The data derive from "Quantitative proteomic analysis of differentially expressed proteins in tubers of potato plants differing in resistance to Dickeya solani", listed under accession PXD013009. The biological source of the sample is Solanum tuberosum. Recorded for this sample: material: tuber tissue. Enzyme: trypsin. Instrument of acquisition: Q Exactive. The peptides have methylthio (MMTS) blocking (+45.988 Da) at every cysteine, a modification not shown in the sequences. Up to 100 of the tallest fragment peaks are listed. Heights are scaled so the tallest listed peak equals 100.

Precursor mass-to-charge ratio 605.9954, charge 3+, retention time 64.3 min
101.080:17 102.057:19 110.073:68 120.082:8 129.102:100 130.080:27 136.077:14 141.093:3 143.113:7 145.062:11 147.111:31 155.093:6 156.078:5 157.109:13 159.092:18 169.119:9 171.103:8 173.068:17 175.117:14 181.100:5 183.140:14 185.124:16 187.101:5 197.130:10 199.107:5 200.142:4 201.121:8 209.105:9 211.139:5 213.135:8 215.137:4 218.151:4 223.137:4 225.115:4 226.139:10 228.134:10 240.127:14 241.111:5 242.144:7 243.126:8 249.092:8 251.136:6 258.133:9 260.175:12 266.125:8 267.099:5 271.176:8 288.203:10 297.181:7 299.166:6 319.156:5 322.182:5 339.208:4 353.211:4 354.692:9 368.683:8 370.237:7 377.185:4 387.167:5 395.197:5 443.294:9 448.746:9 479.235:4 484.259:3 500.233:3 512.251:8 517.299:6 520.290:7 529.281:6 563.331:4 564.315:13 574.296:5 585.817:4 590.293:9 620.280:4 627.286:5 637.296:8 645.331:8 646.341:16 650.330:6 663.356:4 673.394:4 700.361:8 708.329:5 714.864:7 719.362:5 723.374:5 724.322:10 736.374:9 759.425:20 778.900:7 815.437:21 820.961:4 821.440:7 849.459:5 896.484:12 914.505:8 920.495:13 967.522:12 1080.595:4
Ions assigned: y1 +K 147.111, y4 +EQL 517.299, y5 +E 646.341, y6 +L 759.425, y7 +H 896.484, y7^2 448.746, y8 +A 967.522, b5^2 319.156, b6 +V 736.374, b7 +I 849.459, b8 +A 920.495, b9^2 +H 529.281, b10^2 +L 585.817, b12^2 +EE 714.864, b13^2 +Q 778.900, y1-18 129.102, b5-17 620.280, internal-HQNV 479.235, internal-LEEQ 500.233, H immonium 110.073
Rank 1: KEHQNVIAHLEEQLK
Certainty: very high
Modifications: none
Chemical formula: C79H130N24O25
Calculated mass: 1814.9639 Da
Mass error: +0.3 ppm
Matched intensity: 34%
Bond coverage: 10 of 14
Measured neutral mass: 1814.964 Da
Order not fixed by the main ion series: K1-N5